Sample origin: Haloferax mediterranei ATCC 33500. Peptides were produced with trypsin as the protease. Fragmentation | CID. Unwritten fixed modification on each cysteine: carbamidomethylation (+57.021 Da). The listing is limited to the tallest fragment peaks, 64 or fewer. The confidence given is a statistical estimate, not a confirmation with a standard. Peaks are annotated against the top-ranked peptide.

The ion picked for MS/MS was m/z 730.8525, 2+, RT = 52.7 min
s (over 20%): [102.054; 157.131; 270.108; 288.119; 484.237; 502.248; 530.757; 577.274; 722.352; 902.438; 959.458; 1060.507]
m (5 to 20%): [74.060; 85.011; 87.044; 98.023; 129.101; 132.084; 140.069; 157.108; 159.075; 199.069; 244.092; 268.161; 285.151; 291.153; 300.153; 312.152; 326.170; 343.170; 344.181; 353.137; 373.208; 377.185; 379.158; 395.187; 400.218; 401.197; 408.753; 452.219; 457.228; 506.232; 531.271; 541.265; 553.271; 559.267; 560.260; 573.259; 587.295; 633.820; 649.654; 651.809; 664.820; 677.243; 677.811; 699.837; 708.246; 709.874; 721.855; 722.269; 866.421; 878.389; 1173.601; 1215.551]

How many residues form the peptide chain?
14 residues in total.

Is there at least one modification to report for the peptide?
Nope.

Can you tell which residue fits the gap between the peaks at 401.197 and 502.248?
It works out to 101.051, which fits threonine (T) (residue mass 101.048).

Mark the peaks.
- y4, 506.232
- y5, 577.274
- y8, 902.438
- y9, 959.458
- y10, 1060.507
- y10 2+, 530.757
- y11, 1173.601
- y11 2+, 587.295
- y12 2+, 651.809
- b2, 159.075
- b3, 288.119
- b4, 401.197
- b5, 502.248
- b6, 559.267
- b12, 1215.551
- y1-H2O, 157.108
- y5-NH3, 560.260
- b3-H2O, 270.108
- b5-H2O, 484.237
- b6-H2O, 541.265
- b9-H2O, 866.421
- a4, 373.208
- a6, 531.271
- p-H2O 2+, 721.855
- p-NH3 2+, 722.352
- EVA internal, 300.153
- PEV internal, 326.170
- ELT internal, 344.181
- immonium T, 74.060
- immonium E, 102.054

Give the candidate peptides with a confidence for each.
ASELTGPEVAEMAR
Conf.: 0.90